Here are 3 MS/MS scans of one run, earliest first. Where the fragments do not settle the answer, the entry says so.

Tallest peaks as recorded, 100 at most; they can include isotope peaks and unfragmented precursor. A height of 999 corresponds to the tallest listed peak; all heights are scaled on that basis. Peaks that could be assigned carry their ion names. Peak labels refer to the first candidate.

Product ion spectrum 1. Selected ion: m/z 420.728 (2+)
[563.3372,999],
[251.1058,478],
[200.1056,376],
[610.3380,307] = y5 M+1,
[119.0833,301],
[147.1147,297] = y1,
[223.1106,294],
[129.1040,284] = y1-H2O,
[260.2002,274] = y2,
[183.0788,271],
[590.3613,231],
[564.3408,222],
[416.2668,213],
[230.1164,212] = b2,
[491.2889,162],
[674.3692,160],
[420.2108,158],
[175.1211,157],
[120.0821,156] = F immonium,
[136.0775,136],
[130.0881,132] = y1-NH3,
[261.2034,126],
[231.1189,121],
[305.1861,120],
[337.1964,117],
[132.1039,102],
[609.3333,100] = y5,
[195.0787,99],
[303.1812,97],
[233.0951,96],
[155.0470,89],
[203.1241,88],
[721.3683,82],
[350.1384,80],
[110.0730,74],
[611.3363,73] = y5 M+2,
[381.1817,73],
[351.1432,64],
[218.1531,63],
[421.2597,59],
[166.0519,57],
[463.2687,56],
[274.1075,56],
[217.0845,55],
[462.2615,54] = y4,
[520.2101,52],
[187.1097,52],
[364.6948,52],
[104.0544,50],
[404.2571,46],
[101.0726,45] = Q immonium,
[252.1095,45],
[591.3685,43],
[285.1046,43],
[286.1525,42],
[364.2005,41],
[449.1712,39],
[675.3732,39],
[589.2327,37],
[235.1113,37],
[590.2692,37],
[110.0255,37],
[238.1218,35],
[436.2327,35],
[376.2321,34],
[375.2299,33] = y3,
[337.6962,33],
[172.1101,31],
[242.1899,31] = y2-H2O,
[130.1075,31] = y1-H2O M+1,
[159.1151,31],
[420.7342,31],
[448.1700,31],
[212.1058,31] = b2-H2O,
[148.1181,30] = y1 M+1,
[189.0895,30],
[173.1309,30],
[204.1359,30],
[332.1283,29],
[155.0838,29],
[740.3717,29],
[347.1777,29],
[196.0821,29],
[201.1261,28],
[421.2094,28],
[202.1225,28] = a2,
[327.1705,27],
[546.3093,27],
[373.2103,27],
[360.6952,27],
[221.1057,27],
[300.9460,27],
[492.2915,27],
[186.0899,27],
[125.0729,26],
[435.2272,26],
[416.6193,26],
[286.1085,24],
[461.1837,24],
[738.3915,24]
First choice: TQFSDIK picked at isotope +2
Match probability: 98%
Lower-ranked matches: nothing close
Elemental formula: C37H59N9O13; Calculated mass: 837.4232 Da; Share of listed intensity explained: 22%; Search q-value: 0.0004; Observed mass: 839.441 Da (M+2 peak)

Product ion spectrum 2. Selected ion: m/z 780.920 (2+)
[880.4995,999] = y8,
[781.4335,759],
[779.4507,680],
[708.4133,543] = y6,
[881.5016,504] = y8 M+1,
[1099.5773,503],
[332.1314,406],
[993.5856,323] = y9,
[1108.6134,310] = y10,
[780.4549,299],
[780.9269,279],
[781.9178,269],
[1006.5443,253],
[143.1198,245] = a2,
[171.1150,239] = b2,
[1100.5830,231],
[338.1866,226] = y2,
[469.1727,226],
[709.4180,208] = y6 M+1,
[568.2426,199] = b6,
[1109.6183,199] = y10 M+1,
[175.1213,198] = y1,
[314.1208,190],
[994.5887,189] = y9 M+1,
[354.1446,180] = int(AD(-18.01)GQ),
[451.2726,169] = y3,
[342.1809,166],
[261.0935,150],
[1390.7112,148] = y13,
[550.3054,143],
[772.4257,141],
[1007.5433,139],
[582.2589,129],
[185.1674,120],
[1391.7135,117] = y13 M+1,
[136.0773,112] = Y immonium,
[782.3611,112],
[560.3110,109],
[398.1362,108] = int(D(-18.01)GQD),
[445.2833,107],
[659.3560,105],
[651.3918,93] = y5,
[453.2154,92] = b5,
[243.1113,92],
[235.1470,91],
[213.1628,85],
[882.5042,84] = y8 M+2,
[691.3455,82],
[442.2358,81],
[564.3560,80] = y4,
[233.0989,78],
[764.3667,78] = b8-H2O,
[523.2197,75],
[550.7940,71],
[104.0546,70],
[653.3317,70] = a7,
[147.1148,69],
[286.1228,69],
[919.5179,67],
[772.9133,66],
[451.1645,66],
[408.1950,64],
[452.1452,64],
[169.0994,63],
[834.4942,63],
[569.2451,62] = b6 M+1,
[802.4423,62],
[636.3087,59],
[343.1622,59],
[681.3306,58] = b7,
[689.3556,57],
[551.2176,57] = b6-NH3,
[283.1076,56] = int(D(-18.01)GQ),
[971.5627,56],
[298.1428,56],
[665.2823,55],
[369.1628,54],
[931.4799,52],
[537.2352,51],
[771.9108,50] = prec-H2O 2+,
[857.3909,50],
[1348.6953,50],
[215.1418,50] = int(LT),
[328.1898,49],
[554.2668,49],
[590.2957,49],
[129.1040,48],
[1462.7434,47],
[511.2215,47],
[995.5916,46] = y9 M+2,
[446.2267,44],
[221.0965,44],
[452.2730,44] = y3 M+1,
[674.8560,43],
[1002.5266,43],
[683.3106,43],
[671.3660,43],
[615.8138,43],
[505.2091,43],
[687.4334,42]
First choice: VAD(-18.01)GQDLTAGSIIYR
Match probability: 80%
Lower-ranked matches: another sequence or form (20%)
Observed mass: 1559.825 Da

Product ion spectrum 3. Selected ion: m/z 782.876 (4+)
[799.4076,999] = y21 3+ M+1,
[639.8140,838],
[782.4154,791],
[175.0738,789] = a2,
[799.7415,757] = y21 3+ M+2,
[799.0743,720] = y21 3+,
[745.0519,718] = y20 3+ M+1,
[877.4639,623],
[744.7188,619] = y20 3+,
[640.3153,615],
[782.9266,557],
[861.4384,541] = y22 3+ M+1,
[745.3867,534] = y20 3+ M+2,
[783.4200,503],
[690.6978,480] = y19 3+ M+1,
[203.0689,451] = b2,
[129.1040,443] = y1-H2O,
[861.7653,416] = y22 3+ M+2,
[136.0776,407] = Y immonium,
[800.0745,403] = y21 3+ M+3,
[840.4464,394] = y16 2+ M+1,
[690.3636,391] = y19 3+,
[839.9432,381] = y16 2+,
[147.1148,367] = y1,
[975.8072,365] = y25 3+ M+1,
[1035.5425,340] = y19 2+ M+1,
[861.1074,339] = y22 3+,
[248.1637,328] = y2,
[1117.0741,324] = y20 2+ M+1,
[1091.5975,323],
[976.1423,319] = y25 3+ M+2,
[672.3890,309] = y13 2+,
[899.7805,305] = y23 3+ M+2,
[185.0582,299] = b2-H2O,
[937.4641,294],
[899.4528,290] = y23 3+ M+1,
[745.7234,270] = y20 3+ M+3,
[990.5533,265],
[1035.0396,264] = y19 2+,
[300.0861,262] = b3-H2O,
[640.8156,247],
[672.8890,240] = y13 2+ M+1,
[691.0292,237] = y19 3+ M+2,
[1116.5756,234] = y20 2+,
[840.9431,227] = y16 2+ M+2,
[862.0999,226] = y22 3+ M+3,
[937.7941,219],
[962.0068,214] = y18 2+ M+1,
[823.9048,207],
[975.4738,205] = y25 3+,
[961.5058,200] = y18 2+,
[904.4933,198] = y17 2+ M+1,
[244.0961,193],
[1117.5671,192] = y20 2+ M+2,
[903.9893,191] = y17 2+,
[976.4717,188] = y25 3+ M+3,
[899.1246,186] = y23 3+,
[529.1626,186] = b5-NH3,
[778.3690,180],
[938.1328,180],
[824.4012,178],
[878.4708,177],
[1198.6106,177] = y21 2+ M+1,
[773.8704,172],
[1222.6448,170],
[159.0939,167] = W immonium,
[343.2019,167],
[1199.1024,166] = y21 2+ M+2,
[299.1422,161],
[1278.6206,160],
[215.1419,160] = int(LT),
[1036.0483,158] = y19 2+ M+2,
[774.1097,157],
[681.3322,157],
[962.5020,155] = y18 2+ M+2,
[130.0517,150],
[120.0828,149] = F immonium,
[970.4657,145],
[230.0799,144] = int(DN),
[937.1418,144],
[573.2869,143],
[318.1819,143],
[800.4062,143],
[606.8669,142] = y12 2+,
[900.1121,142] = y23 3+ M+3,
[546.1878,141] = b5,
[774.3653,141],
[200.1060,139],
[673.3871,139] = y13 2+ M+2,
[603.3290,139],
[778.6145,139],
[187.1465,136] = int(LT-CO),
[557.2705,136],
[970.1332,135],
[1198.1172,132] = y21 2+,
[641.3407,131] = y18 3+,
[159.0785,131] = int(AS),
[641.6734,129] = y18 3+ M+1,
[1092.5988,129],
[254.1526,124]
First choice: DSDNNWYYFDKDGYMVRPVQGASGLTK picked at isotope +2
Match probability: 99%
Lower-ranked matches: nothing close
Elemental formula: C139H200N36O45S; Calculated mass: 3125.4189 Da; Share of listed intensity explained: 67%; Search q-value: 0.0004; Observed mass: 3127.475 Da (M+2 peak)

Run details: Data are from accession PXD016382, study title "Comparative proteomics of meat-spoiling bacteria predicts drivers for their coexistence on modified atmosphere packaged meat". The sample: material: bacterial cells; medium: meat simulation medium; time: exponential growth phase. Proteins were digested with trypsin. Note that the data were acquired on Q Exactive HF-X with HCD fragmentation.